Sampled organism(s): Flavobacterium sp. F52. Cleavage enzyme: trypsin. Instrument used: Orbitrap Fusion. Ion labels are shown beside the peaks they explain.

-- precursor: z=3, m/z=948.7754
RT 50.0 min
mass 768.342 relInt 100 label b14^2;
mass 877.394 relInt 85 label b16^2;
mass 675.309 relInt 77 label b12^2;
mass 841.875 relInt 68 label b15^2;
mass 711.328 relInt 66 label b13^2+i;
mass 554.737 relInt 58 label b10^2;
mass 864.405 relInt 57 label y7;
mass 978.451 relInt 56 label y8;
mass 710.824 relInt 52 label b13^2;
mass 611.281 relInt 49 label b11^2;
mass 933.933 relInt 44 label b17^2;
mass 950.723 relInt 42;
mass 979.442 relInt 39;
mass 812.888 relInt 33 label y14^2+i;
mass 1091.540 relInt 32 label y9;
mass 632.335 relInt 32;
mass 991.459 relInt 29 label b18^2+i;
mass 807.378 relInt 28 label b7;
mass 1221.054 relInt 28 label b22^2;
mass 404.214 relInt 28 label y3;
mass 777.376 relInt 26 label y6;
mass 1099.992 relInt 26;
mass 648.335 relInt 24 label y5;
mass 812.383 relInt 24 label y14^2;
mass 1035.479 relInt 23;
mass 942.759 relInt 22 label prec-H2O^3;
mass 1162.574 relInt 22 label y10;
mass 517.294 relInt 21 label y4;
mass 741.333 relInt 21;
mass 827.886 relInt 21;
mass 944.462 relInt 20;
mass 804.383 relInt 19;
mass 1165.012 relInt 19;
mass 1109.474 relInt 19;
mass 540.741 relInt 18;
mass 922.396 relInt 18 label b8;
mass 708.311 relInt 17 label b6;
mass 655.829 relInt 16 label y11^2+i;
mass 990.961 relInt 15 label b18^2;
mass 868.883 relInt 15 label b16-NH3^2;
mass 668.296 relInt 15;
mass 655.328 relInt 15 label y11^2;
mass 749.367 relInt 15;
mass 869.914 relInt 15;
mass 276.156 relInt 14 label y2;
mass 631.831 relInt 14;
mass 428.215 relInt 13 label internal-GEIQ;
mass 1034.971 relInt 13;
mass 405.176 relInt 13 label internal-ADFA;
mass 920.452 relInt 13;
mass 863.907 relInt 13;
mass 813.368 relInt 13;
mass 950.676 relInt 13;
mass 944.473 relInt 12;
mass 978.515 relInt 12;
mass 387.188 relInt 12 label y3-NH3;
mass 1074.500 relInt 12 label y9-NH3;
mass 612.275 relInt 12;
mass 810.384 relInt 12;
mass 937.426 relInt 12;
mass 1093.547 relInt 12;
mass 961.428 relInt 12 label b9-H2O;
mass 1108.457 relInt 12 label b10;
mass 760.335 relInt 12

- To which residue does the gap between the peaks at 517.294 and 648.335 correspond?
  The match is methionine (M): gap 131.041, residue mass 131.040.

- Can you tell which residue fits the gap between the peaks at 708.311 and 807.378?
  Between the peaks lies a gap of 99.067, matching valine (V), for which the residue mass is 99.068.

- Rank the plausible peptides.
  NHPEMVVDGEIQADFALNSEMLQEK, 99%

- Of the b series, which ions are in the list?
  b6, b7, b8, b10, b11, b12, b13, b14, b15, b16, b17, b18 and b22.

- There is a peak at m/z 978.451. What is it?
  That peak, m/z 978.451, is y8: the last 8 residues (NSEMLQEK), charge 1+.

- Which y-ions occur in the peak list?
  y2, y3, y4, y5, y6, y7, y8, y9, y10, y11 and y14.

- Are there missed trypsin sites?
  Zero missed sites.